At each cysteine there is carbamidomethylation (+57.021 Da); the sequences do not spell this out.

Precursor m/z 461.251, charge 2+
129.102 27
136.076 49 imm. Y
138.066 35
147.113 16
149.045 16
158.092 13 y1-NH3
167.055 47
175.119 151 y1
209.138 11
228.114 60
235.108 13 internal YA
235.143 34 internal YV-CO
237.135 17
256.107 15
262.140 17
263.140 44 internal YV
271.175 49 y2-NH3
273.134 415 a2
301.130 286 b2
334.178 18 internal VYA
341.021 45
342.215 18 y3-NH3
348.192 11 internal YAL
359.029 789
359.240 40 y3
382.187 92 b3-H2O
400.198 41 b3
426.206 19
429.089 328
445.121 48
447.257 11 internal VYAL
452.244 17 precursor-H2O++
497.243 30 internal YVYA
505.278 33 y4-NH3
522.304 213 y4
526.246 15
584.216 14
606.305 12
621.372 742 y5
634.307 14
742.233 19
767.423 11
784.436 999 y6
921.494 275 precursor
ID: HYVYALR
Confidence: 0.99
Elemental formula: C44H64N12O10
Share of listed intensity explained: 70%
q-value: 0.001
Precursor neutral mass: 920.487 Da
Residues whose order the peaks leave open: A5-L6

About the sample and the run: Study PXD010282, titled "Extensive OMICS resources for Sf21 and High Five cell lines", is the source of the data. Organisms in this study: Spodoptera frugiperda and Trichoplusia ni. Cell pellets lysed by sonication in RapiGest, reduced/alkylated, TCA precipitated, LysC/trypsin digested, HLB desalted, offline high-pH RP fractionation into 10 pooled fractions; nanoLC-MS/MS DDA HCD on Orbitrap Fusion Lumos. Conditions of this sample: strain: High Five; material: cells; extract: tryptic peptides, high pH reversed-phase prefractionated; method: MaxQuant Andromeda peak list, HCD FTMS. Proteolysis: trypsin. Fragment peaks have been charge-reduced to 1+ wherever their charge could be determined.